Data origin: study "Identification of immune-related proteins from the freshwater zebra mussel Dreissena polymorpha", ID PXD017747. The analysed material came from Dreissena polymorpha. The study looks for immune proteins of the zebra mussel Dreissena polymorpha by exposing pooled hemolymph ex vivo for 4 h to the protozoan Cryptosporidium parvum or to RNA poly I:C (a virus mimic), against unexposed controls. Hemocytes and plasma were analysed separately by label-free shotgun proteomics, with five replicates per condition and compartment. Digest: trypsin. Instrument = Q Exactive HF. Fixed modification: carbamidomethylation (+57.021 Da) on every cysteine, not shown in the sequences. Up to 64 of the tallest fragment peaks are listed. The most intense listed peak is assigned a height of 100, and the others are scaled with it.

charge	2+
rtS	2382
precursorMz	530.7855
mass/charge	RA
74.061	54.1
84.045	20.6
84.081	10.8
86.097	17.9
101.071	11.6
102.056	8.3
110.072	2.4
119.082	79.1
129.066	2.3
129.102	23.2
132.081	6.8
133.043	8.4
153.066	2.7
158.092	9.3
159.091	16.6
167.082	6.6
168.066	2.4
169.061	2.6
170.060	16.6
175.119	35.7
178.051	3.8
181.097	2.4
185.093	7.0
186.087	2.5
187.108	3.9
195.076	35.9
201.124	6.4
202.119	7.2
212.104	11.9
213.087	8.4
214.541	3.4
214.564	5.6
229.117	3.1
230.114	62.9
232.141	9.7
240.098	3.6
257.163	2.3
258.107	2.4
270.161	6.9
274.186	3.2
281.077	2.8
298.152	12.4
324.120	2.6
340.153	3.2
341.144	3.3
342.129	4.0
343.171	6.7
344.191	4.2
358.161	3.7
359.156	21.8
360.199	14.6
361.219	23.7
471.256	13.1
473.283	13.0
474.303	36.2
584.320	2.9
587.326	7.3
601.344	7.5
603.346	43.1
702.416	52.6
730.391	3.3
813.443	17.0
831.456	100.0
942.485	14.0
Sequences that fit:
* TQEVELSVR (prob. 0.50)
* TQEVEISVR (prob. 0.50)
The I/L forms fit the peaks equally well.
Peaks accounted for (top candidate):
74.061,a(1)
84.045,imm(E-H2O)
86.097,imm(L/I)
101.071,imm(Q)
102.056,imm(E)
158.092,y(1)-NH3
175.119,y(1)
187.108,int(SV)
201.124,int(LS)
202.119,a(2)
212.104,b(2)-H2O
213.087,b(2)-NH3
229.117,int(EV)
230.114,b(2)
240.098,int(QE-H2O)
257.163,y(2)-NH3
258.107,int(QE)
274.186,y(2)
341.144,b(3)-H2O
342.129,b(3)-NH3
344.191,y(3)-NH3
358.161,int(EVE)
359.156,b(3)
361.219,y(3)
471.256,y(8)-H2O++
474.303,y(4)
603.346,y(5)
702.416,y(6)
813.443,y(7)-H2O
831.456,y(7)
942.485,y(8)-NH3